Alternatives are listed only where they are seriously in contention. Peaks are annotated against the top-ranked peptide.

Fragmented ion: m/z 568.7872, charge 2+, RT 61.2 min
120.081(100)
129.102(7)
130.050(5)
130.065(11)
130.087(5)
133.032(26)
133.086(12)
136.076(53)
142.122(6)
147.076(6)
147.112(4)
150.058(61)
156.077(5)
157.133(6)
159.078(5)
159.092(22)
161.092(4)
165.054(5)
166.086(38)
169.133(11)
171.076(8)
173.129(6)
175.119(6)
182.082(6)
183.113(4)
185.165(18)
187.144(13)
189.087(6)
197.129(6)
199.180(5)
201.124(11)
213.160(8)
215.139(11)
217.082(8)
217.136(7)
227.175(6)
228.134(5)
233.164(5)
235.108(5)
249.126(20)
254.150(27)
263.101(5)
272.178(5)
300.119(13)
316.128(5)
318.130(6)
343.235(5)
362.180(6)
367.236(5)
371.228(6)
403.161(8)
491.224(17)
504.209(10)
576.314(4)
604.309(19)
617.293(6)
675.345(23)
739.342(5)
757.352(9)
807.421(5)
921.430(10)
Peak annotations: y1+ = 150.058, imm(W) = 159.092, a2+ = 161.092, b2-H2O+ = 171.076, b2+ = 189.087, y2+ = 249.126, b3-H2O+ = 300.119, b3+ = 318.130, internal-GTLV = 371.228, internal-SEW = 403.161, b4+ = 504.209, b5+ = 617.293, b7-H2O+ = 757.352
Best match: TSEWIGTLVM - almost certain
PTMs: none | Formula: C51H81N11O16S | Calculated monoisotopic mass: 1135.5583 Da | Precursor mass error: +1.3 ppm | Cleavages seen: 6 of 9 | Measured neutral mass: 1135.560 Da | Termini: one end was not made by the enzyme

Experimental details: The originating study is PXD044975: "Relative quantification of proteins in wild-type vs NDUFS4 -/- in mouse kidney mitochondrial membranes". Species: Mus musculus. Recorded for this sample: material: kidney mitochondrial membranes; genotype: Ndufs4 knockout (-/-); health: Leigh syndrome model; time: age 4-5 weeks. The proteins had been digested by trypsin. The fragmentation method was HCD, and the measurements were made on Q Exactive HF.